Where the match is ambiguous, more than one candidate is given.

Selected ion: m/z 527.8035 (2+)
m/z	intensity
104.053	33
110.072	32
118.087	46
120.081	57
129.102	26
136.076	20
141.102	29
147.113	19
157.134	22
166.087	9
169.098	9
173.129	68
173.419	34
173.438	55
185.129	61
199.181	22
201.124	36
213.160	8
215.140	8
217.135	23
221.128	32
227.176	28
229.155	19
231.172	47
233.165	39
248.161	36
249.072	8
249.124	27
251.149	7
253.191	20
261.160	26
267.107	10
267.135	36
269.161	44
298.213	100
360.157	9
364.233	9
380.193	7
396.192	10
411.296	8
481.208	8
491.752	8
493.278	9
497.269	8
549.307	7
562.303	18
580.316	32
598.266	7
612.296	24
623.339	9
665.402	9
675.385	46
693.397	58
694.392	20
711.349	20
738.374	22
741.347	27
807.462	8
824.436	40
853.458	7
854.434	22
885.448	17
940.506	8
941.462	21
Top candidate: LLHESLMLV
P(correct): 99%
Molecular formula: C48H83N11O13S; Monoisotopic mass: 1053.5893 Da; Precursor error: +3.0 ppm; Share of listed intensity explained: 28%; Backbone bonds with an ion: 7 of 8
Fragment assignments:
imm(M) 104.053
imm(H) 110.072
y1 118.087
a2 199.181
y2-H2O 213.160
b2 227.176
y2 231.172
b3 364.233
internal-LHE 380.193
b4 493.278
b5-H2O 562.303
b5 580.316
a6 665.402
b6-H2O 675.385
b6 693.397
b7 824.436

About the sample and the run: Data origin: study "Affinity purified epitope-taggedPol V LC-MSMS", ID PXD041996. Sample organism: Arabidopsis thaliana. Cleavage enzyme: trypsin. Acquisition details: instrument Q Exactive, fragmentation HCD.